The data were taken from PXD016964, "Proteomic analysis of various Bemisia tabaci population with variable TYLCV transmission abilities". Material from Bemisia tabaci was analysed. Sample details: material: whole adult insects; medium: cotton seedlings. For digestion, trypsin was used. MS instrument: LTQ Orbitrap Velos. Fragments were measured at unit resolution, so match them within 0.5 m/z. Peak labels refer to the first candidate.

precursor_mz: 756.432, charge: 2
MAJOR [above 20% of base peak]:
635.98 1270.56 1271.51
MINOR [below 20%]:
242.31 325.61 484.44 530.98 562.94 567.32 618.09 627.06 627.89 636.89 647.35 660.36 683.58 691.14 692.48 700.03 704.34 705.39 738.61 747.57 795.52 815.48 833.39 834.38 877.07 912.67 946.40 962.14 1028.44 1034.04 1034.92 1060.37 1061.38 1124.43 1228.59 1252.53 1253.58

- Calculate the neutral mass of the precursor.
  1510.849 Da, where the mass equals 2 times (m/z − 1.00728).

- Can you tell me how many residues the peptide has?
  13 residues.

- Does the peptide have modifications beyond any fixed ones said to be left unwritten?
  No reportable modification.

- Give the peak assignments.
  484.44 y4; 647.35 y5; 704.34 y6; 833.39 y7; 946.40 y8; 1060.37 y9; 530.98 y9 2+; 1270.56 y11; 635.98 y11 2+; 700.03 y12 2+; 1028.44 b9; 1228.59 b11; 683.58 b12 2+; 1252.53 y11-H2O; 627.06 y11-H2O 2+; 747.57 prec-H2O 2+; 705.39 y6 isotope; 834.38 y7 isotope; 1061.38 y9 isotope; 1271.51 y11 isotope

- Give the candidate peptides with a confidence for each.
  IKPLNLEGYSIHK (0.99)

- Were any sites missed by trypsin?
  The peptide contains none.

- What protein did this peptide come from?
  Troponin T (BEMITA_LOCUS5812, A0A9P0C9B1), residues 164 to 176.

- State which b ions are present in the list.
  b9, b11 and b12.